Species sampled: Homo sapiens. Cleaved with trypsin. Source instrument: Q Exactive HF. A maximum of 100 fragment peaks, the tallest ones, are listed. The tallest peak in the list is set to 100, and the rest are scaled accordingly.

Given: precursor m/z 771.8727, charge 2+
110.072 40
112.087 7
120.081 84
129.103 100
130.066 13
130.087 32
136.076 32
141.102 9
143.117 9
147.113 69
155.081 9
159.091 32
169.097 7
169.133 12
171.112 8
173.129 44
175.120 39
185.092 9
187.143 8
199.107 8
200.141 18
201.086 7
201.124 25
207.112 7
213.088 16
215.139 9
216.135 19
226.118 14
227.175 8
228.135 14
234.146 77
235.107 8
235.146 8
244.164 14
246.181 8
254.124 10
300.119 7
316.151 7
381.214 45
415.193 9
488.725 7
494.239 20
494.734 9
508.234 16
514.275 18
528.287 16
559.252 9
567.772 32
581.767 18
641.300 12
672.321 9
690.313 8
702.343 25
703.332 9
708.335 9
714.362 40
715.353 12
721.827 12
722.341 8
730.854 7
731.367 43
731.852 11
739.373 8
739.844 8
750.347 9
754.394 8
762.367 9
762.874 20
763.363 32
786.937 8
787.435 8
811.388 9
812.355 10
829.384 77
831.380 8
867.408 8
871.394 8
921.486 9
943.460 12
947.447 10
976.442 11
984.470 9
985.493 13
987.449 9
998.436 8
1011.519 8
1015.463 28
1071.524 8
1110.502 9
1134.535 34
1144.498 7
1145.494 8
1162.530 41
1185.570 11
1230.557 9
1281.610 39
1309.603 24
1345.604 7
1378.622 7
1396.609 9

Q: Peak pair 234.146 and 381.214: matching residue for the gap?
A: The residue matching the gap of 147.068 is phenylalanine (F), residue mass 147.068.

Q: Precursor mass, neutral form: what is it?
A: That works out to 1541.731 Da: (m/z − 1.00728) × 2.

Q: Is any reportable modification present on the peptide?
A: No modifications to list.

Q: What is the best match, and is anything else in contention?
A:
* NRKDAEDWFFSK, 99%

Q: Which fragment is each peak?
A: imm R-NH3 (112.087), imm F (120.081), y1-H2O (129.103), y1-NH3 (130.087), y1 (147.113), imm W (159.091), internal-AE (201.086), internal-FS-CO (207.112), y2-H2O (216.135), y2 (234.146), internal-FS (235.107), b2-NH3 (254.124), y3 (381.214), b7^2 (415.193), b8^2 (508.234), b4 (514.275), y4 (528.287), b9^2 (581.767), b11-NH3^2 (690.313), b6 (714.362), prec-H2O^2 (762.874), prec-NH3^2 (763.363), y6-H2O (811.388), b7-NH3 (812.355), b7 (829.384), b8-NH3 (998.436), b8 (1015.463), a9 (1134.535), y9 (1144.498), b9-NH3 (1145.494), b9 (1162.530), a10 (1281.610), b10 (1309.603), b11-H2O (1378.622)

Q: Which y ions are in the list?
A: y1, y2, y3, y4 and y9.

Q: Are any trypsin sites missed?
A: 2 left uncut: after R2 and K3.